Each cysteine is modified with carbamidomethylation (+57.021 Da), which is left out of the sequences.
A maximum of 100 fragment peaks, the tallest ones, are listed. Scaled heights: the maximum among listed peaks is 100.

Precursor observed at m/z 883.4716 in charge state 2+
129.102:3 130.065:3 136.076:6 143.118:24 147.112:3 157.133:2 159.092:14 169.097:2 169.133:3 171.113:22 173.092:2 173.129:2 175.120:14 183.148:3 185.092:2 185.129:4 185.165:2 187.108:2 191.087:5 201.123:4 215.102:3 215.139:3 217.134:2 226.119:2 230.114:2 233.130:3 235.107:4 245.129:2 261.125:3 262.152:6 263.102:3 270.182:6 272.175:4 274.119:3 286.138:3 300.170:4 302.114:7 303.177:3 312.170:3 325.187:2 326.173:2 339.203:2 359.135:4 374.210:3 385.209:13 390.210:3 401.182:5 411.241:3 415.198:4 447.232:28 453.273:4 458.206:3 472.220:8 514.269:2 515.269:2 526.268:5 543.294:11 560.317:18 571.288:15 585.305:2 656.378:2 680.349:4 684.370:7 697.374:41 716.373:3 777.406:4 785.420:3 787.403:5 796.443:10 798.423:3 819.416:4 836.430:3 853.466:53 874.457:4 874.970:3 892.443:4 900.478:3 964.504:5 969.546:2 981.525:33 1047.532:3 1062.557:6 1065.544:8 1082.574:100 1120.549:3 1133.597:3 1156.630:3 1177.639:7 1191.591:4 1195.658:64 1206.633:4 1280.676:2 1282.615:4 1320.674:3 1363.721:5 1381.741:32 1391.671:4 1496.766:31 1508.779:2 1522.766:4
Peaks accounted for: 175.120 y1+ +R | 262.152 y2+ +S | 390.210 y3+ +Q | 447.232 y4+ +G | 560.317 y5+ +L | 697.374 y6+ +H | 796.443 y7+ +V | 853.466 y8+ +G | 981.525 y9+ +Q | 1082.574 y10+ +T | 1195.658 y11+ +L | 1381.741 y12+ +W | 1496.766 y13+ +D | 798.423 y14++ +V | 171.113 b2+ +GI | 270.182 b3+ +V | 385.209 b4+ +D | 571.288 b5+ +W | 684.370 b6+ +L | 785.420 b7+ +T | 1206.633 b11+ | 245.129 y2-NH3+ | 543.294 y5-NH3+ | 680.349 y6-NH3+ | 964.504 y9-NH3+ | 1065.544 y10-NH3+ | 1177.639 y11-H2O+ | 1363.721 y12-H2O+ | 143.118 a2+ | 656.378 a6+ | 187.108 internal VD-CO | 215.102 internal VD | 215.139 internal LT | 230.114 internal TQ | 272.175 internal WL-CO | 274.119 internal DW-CO | 300.170 internal WL | 302.114 internal DW | 401.182 internal VDW | 415.198 internal DWL | 514.269 internal IVDW | 159.092 imm(W)
Interpretation: GIVDWLTQGVHLGQSR - 99%
Modifications: none
Matched intensity: 77%
Cleavages seen: 14 of 15
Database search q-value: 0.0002
From protein: Secreted protein (SRIMR7_30095, A0ABY3Z7W2)
Protein positions: 280-295
Organism: Streptomyces rimosus
Order not fixed by the main ion series: G1-I2

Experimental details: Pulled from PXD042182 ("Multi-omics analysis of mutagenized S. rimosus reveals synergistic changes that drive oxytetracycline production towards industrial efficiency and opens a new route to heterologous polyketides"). The sample originates from Streptomyces rimosus subsp. rimosus. Experimental condition: material: cells. For digestion, trypsin was used. Instrument of acquisition: Q Exactive HF. Note that fragments of known charge are reported as if singly charged.